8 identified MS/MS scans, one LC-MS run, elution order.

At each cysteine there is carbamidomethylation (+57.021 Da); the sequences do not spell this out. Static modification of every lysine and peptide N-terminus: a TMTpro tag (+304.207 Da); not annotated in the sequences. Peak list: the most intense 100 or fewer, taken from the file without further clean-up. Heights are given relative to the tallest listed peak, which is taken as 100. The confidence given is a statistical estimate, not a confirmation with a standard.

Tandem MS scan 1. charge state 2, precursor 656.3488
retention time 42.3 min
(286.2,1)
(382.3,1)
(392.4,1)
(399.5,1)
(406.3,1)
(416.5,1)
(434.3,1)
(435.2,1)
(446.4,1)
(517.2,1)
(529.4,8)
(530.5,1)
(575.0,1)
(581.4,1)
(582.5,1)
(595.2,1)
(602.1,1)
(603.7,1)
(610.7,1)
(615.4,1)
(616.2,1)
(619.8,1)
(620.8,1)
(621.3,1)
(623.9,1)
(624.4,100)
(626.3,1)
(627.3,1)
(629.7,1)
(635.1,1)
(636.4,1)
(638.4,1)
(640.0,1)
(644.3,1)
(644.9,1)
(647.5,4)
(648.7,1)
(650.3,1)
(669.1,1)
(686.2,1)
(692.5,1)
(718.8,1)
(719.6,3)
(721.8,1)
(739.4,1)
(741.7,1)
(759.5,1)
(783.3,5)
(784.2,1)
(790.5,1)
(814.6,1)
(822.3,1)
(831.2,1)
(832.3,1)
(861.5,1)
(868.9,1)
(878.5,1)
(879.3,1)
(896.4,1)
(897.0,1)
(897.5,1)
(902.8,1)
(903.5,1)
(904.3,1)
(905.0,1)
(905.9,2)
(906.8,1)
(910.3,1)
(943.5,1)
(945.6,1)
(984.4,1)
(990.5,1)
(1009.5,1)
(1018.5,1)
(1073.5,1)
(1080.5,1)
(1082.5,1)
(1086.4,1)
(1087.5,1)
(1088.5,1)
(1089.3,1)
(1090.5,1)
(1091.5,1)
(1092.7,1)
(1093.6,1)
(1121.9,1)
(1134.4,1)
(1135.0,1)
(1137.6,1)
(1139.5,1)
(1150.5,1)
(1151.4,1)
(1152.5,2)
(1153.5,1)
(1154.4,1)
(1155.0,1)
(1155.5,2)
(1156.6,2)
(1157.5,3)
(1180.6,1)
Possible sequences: {"EM[Oxidation]SDIIQR": 0.90}
Calculated mass: 1310.6825 Da | Precursor mass error: +0.4 ppm | Matched intensity: 10% | Cleavages seen: 1 of 7 | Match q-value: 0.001 | Residues whose order the peaks leave open: E1-D4, I5-R8
Assignments: 529.4 [y4], 530.5 [y4 M+1], 647.5 [prec-18^2+], 783.3 [b4], 784.2 [b4 M+1]

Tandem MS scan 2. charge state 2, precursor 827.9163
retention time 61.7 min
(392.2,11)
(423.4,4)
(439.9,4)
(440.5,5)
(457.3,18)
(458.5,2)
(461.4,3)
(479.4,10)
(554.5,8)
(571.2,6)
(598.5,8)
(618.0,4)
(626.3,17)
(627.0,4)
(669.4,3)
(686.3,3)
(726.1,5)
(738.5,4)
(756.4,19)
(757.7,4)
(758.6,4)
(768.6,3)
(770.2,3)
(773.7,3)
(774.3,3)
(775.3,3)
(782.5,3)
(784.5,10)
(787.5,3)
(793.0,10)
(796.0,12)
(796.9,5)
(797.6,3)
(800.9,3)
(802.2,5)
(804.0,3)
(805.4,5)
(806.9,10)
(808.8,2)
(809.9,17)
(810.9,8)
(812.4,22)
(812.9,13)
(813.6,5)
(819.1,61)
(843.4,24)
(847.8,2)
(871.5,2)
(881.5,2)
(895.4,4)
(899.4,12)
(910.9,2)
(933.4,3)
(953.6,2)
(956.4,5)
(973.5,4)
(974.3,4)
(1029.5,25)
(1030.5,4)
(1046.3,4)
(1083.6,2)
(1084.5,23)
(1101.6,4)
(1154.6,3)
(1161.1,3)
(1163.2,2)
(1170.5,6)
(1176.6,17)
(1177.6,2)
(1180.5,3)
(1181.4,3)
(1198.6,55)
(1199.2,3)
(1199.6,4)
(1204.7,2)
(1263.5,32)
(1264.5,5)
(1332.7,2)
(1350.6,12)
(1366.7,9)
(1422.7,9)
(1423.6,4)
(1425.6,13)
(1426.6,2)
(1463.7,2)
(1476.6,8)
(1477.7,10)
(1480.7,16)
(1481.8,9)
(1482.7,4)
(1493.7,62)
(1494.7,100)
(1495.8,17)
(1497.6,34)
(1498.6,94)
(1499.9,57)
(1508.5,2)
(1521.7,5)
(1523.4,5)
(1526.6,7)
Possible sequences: {"SSFWSGQNPANR": 0.99}
Calculated mass: 1653.8184 Da | Precursor mass error: -0.2 ppm | Matched intensity: 37% | Cleavages seen: 10 of 11 | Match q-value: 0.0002 | Residues whose order the peaks leave open: P9-A10
Assignments: 392.2 [b1], 457.3 [y4], 479.4 [b2], 571.2 [y5], 626.3 [b3], 756.4 [y7], 812.4 [b4], 819.1 [prec-18^2+], 843.4 [y8], 871.5 [a5], 881.5 [b5-18], 899.4 [b5], 956.4 [b6], 1029.5 [y9], 1030.5 [y9 M+1], 1084.5 [b7], 1176.6 [y10], 1177.6 [y10 M+1], 1180.5 [b8-18], 1198.6 [b8], 1263.5 [y11], 1264.5 [y11 M+1], 1366.7 [b10], 1463.7 [b11-17], 1480.7 [b11], 1481.8 [b11 M+1]

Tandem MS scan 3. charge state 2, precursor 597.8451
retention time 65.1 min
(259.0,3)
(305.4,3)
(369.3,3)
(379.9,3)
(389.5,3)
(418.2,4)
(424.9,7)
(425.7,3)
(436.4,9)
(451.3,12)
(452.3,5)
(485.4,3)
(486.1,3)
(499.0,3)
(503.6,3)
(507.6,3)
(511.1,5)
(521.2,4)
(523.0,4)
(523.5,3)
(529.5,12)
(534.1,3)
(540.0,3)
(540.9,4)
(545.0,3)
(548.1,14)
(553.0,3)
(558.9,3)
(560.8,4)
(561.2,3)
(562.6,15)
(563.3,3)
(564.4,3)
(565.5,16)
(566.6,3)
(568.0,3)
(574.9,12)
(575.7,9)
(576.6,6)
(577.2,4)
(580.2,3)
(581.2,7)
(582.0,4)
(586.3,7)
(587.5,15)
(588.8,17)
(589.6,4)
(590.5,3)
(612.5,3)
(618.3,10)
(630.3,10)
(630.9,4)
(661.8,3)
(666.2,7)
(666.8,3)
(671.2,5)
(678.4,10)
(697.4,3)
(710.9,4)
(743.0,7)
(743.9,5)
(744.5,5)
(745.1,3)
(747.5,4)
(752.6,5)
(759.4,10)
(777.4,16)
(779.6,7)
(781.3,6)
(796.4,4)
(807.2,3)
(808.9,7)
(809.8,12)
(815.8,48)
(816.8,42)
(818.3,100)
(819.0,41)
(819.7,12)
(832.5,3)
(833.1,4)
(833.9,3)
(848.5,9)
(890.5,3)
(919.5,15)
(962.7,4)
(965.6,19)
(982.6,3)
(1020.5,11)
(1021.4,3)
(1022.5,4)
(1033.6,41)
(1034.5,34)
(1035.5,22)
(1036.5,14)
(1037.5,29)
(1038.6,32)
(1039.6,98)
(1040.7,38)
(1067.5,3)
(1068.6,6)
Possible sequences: {"MELVAATR": 0.90}
Calculated mass: 1193.6763 Da | Precursor mass error: -0.5 ppm | Matched intensity: 12% | Cleavages seen: 7 of 7 | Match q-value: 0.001 | Residues whose order the peaks leave open: none
Assignments: 418.2 [y4], 436.4 [b1], 565.5 [b2], 566.6 [b2 M+1], 588.8 [prec-18^2+], 630.3 [y6], 678.4 [b3], 759.4 [y7], 777.4 [b4], 848.5 [b5], 919.5 [b6], 1020.5 [b7], 1021.4 [b7 M+1]

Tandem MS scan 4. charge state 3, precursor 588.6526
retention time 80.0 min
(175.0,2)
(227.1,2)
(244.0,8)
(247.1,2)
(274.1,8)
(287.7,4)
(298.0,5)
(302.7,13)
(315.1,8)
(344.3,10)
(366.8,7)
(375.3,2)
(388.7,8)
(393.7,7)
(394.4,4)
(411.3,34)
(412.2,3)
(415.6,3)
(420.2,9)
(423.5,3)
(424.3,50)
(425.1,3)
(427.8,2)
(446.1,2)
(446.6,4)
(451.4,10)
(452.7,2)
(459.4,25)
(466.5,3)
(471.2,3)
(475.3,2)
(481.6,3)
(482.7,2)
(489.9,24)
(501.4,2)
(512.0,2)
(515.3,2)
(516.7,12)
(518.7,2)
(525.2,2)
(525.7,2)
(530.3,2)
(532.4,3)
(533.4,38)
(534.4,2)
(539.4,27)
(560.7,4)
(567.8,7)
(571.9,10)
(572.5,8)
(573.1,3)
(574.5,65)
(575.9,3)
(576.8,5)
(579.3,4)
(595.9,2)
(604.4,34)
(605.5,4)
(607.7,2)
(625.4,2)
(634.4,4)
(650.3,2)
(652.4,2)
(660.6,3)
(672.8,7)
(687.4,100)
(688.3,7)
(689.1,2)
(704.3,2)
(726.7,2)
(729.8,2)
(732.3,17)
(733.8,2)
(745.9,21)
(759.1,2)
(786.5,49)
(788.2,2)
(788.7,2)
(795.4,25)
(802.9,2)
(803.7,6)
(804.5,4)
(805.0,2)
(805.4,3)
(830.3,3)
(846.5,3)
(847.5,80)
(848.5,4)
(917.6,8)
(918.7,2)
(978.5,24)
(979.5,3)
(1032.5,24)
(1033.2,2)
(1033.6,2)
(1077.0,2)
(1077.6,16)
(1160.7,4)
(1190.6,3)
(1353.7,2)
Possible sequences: {"DIAQDMVLYHVR": 0.99}
Calculated mass: 1762.9361 Da | Precursor mass error: -0.1 ppm | Matched intensity: 80% | Cleavages seen: 11 of 11 | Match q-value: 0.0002 | Residues whose order the peaks leave open: none
Assignments: 274.1 [y2], 287.7 [y4^2+], 302.7 [b3^2+], 344.3 [y5^2+], 393.7 [y6^2+], 411.3 [y3], 412.2 [y3 M+1], 420.2 [b1], 424.3 [b5^2+], 459.4 [y7^2+], 489.9 [b6^2+], 515.3 [b2-18], 516.7 [y8^2+], 533.4 [b2], 534.4 [b2 M+1], 539.4 [b7^2+], 571.9 [y9-18^2+], 574.5 [y4], 595.9 [b8^2+], 604.4 [b3], 605.5 [b3 M+1], 672.8 [y11^2+], 687.4 [y5], 688.3 [y5 M+1], 732.3 [b4], 745.9 [b10^2+], 786.5 [y6], 795.4 [b11^2+], 847.5 [b5], 848.5 [b5 M+1], 917.6 [y7], 918.7 [y7 M+1], 978.5 [b6], 979.5 [b6 M+1], 1032.5 [y8], 1077.6 [b7], 1160.7 [y9], 1190.6 [b8], 1353.7 [b9]

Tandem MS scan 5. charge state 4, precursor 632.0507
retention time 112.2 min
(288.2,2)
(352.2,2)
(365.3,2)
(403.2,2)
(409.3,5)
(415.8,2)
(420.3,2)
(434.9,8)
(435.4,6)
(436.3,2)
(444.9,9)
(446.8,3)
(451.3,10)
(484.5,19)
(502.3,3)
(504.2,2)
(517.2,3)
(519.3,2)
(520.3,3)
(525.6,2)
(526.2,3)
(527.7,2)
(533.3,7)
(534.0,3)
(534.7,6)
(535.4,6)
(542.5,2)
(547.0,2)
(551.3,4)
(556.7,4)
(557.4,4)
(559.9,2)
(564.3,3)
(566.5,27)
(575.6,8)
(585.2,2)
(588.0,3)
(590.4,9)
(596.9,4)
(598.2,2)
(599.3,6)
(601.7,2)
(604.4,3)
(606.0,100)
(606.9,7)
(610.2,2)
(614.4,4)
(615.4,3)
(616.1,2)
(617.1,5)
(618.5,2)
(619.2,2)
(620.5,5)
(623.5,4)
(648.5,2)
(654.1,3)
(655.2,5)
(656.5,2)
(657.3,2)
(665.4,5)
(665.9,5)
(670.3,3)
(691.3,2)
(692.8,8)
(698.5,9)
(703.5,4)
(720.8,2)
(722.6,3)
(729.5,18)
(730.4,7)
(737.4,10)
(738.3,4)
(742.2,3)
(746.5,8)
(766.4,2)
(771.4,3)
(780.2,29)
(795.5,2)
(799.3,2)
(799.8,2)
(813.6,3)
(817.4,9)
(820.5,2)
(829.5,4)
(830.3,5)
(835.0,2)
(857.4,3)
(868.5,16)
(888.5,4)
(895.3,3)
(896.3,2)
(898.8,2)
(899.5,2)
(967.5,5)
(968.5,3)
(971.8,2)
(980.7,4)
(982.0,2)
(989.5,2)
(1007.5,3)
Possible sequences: {"DMGEMVTQGQTDAQYMFLR": 0.99}
Calculated mass: 2524.1721 Da | Precursor mass error: +0.6 ppm | Matched intensity: 28% | Cleavages seen: 7 of 18 | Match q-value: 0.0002 | Residues whose order the peaks leave open: M2-E4, T7-Q14, F17-R19
Assignments: 420.3 [b1], 435.4 [y3], 436.3 [y3 M+1], 484.5 [b6^2+], 566.5 [y4], 590.4 [b3-18], 729.5 [y5], 730.4 [y5 M+1], 737.4 [b4], 738.3 [b4 M+1], 780.2 [y13^2+], 868.5 [b5], 967.5 [b6], 968.5 [b6 M+1]

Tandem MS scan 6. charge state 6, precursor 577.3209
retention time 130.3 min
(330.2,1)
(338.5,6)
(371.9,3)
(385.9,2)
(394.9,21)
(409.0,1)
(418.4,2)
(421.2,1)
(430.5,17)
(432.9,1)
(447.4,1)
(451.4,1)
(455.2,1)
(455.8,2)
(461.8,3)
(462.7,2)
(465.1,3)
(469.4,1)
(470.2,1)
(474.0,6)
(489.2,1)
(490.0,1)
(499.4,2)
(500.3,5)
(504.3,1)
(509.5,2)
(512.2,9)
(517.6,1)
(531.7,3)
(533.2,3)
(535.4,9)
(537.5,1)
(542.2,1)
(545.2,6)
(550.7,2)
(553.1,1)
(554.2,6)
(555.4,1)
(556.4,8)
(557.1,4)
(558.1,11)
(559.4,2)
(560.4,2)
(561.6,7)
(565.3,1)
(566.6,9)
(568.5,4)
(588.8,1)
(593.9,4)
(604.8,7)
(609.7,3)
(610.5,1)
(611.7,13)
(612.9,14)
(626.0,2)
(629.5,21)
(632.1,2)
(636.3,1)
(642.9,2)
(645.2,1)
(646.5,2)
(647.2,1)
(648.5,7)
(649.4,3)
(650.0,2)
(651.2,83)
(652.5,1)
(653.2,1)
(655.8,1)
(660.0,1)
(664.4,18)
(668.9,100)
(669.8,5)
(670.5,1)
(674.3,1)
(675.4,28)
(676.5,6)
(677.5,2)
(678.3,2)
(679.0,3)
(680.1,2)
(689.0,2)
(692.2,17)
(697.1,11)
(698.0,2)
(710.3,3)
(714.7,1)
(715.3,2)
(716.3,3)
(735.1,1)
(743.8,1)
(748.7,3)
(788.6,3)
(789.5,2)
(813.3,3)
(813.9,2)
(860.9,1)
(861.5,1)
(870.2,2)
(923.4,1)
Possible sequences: {"IADALASAAGHLDDLPGALSALSDLHAHK": 0.99}
Calculated mass: 3457.8815 Da | Precursor mass error: +0.1 ppm | Matched intensity: 19% | Cleavages seen: 6 of 28 | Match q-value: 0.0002 | Residues whose order the peaks leave open: A2-A4, S7-L19, S20-A21, L22-K29
Assignments: 394.9 [b5^2+], 418.4 [b1], 430.5 [b6^2+], 612.9 [y8^2+], 675.4 [b4], 676.5 [b4 M+1], 692.2 [y10^2+], 788.6 [b5], 789.5 [b5 M+1]

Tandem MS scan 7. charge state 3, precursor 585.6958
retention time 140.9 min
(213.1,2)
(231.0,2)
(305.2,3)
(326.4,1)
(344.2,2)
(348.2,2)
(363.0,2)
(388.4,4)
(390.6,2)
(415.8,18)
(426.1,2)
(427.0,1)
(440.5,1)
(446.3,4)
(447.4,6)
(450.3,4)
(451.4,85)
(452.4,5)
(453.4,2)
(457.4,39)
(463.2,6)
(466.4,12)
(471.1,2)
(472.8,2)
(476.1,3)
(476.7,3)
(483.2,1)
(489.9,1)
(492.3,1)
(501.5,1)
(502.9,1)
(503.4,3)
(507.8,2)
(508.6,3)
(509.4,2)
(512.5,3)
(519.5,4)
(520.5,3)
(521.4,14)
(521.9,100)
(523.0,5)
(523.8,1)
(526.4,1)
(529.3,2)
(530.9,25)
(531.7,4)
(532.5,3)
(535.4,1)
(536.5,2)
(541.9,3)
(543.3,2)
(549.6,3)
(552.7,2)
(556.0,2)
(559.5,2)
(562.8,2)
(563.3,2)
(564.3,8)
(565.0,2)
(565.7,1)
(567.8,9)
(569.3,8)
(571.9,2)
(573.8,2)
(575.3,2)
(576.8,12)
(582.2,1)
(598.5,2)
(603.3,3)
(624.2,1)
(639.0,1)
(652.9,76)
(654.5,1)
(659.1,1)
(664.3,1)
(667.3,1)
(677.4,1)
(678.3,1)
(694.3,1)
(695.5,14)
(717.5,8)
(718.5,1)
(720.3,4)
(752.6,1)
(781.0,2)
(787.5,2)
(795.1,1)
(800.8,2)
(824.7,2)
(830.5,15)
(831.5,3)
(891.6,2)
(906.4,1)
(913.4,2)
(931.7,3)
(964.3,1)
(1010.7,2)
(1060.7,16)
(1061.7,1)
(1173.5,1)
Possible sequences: {"WIIITELMK": 0.99}
Calculated mass: 1754.0661 Da | Precursor mass error: -0.3 ppm | Matched intensity: 70% | Cleavages seen: 6 of 8 | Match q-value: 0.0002 | Residues whose order the peaks leave open: W1-I2, L7-M8
Assignments: 348.2 [y3^2+], 415.8 [b4^2+], 451.4 [y1], 452.4 [y1 M+1], 457.4 [b5-18^2+], 466.4 [b5^2+], 521.9 [b6-18^2+], 530.9 [b6^2+], 567.8 [y7-18^2+ or y7-17^2+], 576.8 [y7^2+], 652.9 [b8^2+], 695.5 [y3], 717.5 [b3], 718.5 [b3 M+1], 824.7 [y4], 830.5 [b4], 831.5 [b4 M+1], 931.7 [b5], 1060.7 [b6], 1061.7 [b6 M+1]

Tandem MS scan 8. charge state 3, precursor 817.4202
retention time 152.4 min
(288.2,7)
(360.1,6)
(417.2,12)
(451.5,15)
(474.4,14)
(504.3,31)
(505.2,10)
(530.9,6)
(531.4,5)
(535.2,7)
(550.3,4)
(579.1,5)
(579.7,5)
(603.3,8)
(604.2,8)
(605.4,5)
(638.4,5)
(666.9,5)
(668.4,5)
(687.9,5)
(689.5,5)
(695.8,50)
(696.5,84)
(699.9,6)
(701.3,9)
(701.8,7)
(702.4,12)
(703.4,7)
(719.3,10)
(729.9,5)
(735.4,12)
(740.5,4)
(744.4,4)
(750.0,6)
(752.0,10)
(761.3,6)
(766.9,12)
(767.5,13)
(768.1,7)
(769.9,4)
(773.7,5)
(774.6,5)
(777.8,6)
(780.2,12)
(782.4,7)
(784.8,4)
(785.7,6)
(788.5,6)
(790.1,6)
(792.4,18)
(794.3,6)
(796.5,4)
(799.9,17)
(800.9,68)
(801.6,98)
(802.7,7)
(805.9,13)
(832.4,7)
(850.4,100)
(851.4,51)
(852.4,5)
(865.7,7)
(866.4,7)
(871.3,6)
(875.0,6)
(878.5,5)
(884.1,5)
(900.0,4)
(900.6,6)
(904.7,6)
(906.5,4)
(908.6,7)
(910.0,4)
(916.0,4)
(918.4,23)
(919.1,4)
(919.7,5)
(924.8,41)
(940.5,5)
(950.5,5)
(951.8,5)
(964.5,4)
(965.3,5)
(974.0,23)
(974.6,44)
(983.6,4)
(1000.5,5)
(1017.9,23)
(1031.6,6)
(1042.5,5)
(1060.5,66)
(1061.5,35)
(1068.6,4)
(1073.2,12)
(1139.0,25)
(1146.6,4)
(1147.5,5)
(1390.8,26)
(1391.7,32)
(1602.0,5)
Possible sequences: {"DDPSMPLPFDLTDVVSELR": 0.99}
Calculated mass: 2449.2371 Da | Precursor mass error: +0.7 ppm | Matched intensity: 52% | Cleavages seen: 14 of 18 | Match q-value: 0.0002 | Residues whose order the peaks leave open: D1-P3, P8-F9, T12-D13
Assignments: 288.2 [y2], 417.2 [y3], 474.4 [b6^2+], 504.3 [y4], 505.2 [y4 M+1], 603.3 [y5], 695.8 [y12^2+], 701.3 [b10-18^2+ or b4-18], 702.4 [y6], 703.4 [y6 M+1], 719.3 [b4], 766.9 [b11^2+], 800.9 [y14^2+], 832.4 [b5-18], 850.4 [b5], 851.4 [b5 M+1], 875.0 [b13^2+], 900.6 [y8-18], 910.0 [y16^2+], 918.4 [y8], 924.8 [b14^2+], 974.0 [b15^2+], 1017.9 [b16^2+], 1031.6 [y9], 1042.5 [b7-18], 1060.5 [b7], 1061.5 [b7 M+1], 1073.2 [b17-18^2+], 1139.0 [b18^2+], 1146.6 [y10], 1390.8 [y12]

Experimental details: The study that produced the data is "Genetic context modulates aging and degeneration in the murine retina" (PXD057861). The specimen is from Mus musculus. Experimental condition: material: retina; mixed conditions: nine mouse strains at 4, 12 and 18 months, both sexes, plus pooled carrier channel. The peptides result from digestion with trypsin. For these measurements the instrument was Orbitrap Eclipse and fragmentation was done by CID. MS2 resolution: low (0.5 m/z tolerance).